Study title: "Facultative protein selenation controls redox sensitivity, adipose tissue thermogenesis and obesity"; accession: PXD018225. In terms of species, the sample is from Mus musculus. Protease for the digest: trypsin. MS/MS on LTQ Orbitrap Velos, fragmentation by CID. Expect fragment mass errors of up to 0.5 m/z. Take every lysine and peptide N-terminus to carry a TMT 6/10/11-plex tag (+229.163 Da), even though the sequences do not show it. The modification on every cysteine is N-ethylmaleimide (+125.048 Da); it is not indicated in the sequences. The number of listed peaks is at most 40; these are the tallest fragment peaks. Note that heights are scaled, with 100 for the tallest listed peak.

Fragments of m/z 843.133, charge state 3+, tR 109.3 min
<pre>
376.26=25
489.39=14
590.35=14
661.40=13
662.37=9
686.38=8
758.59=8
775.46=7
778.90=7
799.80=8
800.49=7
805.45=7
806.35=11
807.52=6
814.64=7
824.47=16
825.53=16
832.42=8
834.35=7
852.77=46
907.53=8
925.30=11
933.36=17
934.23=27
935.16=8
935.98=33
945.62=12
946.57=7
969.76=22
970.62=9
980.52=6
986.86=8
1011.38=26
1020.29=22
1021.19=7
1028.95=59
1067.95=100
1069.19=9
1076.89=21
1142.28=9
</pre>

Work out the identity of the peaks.
376.26 (y1), 489.39 (y2), 590.35 (y3), 661.40 (y4), 824.47 (y5), 933.36 (y15²⁺), 775.46 (b5), 832.42 (b6), 945.62 (b7), 852.77 (b14²⁺), 934.23 (b15²⁺), 969.76 (b16²⁺), 1020.29 (b17²⁺), 1076.89 (b18²⁺), 946.57 (b7 M+1)

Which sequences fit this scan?
TSIMLGLGETDEQVYATLK
Match confidence: firm

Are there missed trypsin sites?
The peptide contains none.

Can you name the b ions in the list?
b5, b6, b7, b14, b15, b16, b17 and b18.

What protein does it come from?
Lipoyl synthase, mitochondrial (Lias, Q99M04), residues 275 to 293.

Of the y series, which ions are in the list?
y1, y2, y3, y4, y5 and y15.